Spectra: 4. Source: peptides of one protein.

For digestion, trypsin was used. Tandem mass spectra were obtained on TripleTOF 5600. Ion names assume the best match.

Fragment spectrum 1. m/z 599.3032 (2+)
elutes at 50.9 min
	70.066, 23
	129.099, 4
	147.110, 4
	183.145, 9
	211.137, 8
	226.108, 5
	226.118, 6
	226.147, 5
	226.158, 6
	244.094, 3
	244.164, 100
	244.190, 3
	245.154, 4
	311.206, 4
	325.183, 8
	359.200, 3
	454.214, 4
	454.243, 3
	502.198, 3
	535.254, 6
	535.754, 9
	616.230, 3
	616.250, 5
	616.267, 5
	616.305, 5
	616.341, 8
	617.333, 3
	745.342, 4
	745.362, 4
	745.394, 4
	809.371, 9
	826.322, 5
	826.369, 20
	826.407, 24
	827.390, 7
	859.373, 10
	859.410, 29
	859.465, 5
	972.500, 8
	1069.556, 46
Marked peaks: 244.164 = y2; 1069.556 = y10; 859.410 = y8; 70.066 = imm. P; 972.500 = y9; 616.341 = y6; 325.183 = internal PLN; 226.158 = y2-18; 226.118 = b3; 745.362 = y7; 147.110 = y1; 359.200 = y3; 244.094 = internal NE
Best candidate: GAPLNEGSIDPK
Est. probability: 0.99

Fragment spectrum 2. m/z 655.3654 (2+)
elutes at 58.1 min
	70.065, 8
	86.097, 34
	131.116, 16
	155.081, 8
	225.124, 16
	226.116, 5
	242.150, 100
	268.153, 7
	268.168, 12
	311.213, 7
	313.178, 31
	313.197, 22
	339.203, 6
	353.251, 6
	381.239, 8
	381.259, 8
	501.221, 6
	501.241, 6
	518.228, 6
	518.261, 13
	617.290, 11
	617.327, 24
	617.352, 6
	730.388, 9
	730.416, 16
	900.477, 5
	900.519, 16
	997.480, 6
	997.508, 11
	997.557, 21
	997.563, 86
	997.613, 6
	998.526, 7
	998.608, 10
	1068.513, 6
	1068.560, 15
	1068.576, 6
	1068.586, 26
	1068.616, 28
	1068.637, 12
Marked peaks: 242.150 = b2; 997.563 = y9; 86.097 = imm. L/I; 313.178 = b3; 1068.616 = y10; 617.327 = y5; 225.124 = b2-17; 730.416 = y6; 900.519 = y8; 518.261 = y4; 268.168 = internal PGI; 70.065 = imm. P; 155.081 = internal PG; 339.203 = internal APGI; 501.221 = y4-17; 226.116 = internal APG
Best candidate: LQAPGIIVQNEK
Est. probability: 0.99

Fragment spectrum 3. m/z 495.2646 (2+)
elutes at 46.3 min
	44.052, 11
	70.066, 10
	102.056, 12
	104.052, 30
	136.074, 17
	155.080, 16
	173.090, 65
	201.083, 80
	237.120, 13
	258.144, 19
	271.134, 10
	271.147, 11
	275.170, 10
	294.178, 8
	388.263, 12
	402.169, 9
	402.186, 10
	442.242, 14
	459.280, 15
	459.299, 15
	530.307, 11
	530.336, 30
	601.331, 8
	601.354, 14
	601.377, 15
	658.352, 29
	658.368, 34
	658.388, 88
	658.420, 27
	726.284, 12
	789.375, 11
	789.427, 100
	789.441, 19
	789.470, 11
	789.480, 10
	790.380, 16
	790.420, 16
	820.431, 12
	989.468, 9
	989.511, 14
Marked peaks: 789.427 = y8; 658.388 = y7; 201.083 = b2; 173.090 = a2; 104.052 = imm. M; 530.336 = y5; 258.144 = y2-17; 601.377 = y6; 459.299 = y4; 989.511 = p; 388.263 = y3; 102.056 = imm. E; 275.170 = y2
Best candidate: AEMGAAAIQK
Est. probability: 0.99

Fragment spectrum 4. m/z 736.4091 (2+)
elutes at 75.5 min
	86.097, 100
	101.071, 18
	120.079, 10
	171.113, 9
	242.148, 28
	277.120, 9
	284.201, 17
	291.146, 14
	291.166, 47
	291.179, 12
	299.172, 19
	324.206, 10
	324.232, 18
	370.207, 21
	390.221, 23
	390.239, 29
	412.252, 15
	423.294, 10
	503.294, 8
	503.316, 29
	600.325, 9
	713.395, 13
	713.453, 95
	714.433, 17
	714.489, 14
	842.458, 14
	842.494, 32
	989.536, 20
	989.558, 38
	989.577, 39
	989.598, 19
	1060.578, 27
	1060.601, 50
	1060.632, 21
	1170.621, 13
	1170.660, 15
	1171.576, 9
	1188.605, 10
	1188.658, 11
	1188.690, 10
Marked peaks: 86.097 = imm. L/I; 713.453 = y7; 1060.601 = y10; 291.166 = y3; 989.558 = y9; 842.494 = y8; 503.316 = y5; 390.239 = y4; 242.148 = internal IQ; 370.207 = internal GIQA; 299.172 = internal GIQ; 101.071 = imm. Q; 324.232 = internal PIL; 284.201 = b3; 1170.660 = y11-18; 412.252 = b4; 1188.658 = y11; 120.079 = imm. F; 423.294 = internal PILV; 277.120 = internal FE; 171.113 = b2
Best candidate: LGIQAFEPILVSGK
Est. probability: 0.99

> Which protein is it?
DNA-directed RNA polymerase subunit beta' (rpoC, A5VLL3, Limosilactobacillus reuteri).

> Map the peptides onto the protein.
AEMGAAAIQK (168-177), LQAPGIIVQNEK (274-285), LGIQAFEPILVSGK (421-434), GAPLNEGSIDPK (1023-1034).

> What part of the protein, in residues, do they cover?
The coverage comes to 48 of 1211 residues, or 4%.